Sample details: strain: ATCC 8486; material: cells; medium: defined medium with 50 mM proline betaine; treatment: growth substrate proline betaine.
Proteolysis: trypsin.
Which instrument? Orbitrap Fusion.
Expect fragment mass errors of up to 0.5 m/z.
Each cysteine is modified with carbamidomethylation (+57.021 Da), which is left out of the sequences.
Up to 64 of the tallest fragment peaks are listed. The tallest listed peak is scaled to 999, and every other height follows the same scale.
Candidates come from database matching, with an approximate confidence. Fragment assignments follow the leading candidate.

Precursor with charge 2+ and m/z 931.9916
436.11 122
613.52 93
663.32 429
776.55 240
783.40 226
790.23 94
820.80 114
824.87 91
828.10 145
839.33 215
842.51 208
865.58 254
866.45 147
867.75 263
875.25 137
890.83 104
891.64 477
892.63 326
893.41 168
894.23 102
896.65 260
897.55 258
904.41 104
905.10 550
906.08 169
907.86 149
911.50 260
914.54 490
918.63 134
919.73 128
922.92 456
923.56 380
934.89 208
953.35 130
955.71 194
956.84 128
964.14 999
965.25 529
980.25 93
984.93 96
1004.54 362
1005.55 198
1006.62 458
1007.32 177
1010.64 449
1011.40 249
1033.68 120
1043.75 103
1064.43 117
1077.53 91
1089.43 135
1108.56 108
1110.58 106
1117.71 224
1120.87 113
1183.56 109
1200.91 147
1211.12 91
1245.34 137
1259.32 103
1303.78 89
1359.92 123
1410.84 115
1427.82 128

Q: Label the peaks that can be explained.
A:
m/z 891.64: y8
m/z 922.92: prec-H2O²⁺
m/z 663.32: y6
m/z 1004.54: y9
m/z 892.63: y8 M+1
m/z 776.55: y7
m/z 1117.71: y10
m/z 842.51: b7-NH3
m/z 1005.55: y9 M+1
m/z 1427.82: b12
m/z 1359.92: y12
m/z 436.11: y4
m/z 1410.84: b12-NH3
m/z 1183.56: b10-NH3

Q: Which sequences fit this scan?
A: QFDLNQLLDINIGGFR (confidence 99%)

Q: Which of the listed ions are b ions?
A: b12.

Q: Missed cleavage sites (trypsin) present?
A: No missed cleavages.

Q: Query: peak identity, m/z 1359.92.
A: The ion y12 accounts for m/z 1359.92: the last 12 residues (NQLLDINIGGFR), charge 1+.

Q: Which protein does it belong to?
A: Spore photoproduct lyase (B2M23_20310, A0AAC9W4J0), residues 260 to 275.